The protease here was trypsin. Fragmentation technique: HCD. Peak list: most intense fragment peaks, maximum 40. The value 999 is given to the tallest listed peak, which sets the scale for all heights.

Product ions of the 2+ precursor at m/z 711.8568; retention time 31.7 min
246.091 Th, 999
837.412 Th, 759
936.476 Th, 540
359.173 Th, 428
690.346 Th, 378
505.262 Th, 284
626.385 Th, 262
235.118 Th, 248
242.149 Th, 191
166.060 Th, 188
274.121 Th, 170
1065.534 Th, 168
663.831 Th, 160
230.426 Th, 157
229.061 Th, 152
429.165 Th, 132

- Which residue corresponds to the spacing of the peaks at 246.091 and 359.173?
  The spacing comes out at 113.082. That corresponds to leucine or isoleucine (L/I), residue mass 113.084.

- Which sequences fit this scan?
  MNLQVFGQTGEAK
Match confidence: 99%

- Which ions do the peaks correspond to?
  y5 = 505.262, y7 = 690.346, y8 = 837.412, y9 = 936.476, b2 = 246.091, b3 = 359.173, b2-NH3 = 229.061, internal LQ = 242.149